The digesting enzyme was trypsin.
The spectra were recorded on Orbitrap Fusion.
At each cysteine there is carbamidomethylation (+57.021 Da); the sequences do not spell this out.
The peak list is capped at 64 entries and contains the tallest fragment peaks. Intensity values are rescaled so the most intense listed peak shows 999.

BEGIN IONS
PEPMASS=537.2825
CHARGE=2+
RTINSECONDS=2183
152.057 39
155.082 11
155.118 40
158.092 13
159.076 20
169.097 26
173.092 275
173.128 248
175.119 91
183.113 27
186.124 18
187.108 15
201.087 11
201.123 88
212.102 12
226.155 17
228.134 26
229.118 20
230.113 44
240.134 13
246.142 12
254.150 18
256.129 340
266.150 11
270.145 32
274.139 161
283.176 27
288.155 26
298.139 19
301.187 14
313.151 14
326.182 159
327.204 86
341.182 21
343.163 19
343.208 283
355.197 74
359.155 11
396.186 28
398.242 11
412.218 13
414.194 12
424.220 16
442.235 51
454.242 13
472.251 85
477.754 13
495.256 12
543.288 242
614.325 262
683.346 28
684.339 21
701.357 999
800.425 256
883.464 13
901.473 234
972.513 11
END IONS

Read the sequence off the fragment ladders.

Precursor (2+) at m/z 537.2825: neutral mass 1072.550 Da.

y-ion series, C-terminus onward, starting at 19.018 (water plus a proton):
y1 175.119: +156.101 = R
y3 343.208: +168.089 = a gap that could be A + P
y4 472.251: +129.043 = E
y5 543.288: +71.037 = A
y6 614.325: +71.037 = A
y7 701.357: +87.032 = S
y8 800.425: +99.068 = V
y9 901.473: +101.048 = T
y10 972.513: +71.040 = A
Gap between the last y ion and the whole peptide (MH+): 101.04 = T

b ions, from the N-terminus, starting at a proton (1.007):
b2 173.092: +172.085 = a gap that could be A + T
b3 274.139: +101.047 = T

That gives TATVSAAE<gap 168.089>R; these steps do not settle the rest.

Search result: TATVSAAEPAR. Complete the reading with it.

The gap of 168.089 is PA, calculated 168.090.
The whole peptide comes to 1072.551 Da, against 1072.550 measured.

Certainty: 0.99
Assignments: 701.357 is y7; 256.129 is b3-H2O; 343.208 is y3; 173.092 is b2; 614.325 is y6; 800.425 is y8; 173.128 is internal TV-CO; 543.288 is y5; 901.473 is y9; 274.139 is b3; 326.182 is y3-NH3; 175.119 is y1; 201.123 is internal TV; 472.251 is y4; 355.197 is b4-H2O; 230.113 is internal SAA; 270.145 is internal TVS-H2O; 683.346 is y7-H2O; 183.113 is internal TV-H2O; 288.155 is internal TVS; 169.097 is internal PA; 159.076 is internal SA; 298.139 is internal AEP; 187.108 is internal VS; 454.242 is y4-H2O; 477.754 is y10-H2O^2; 158.092 is y1-NH3; 883.464 is y9-H2O; 246.142 is a3; 212.102 is internal SAA-H2O; 155.082 is b2-H2O; 359.155 is internal SAAE; 972.513 is y10; 201.087 is internal AE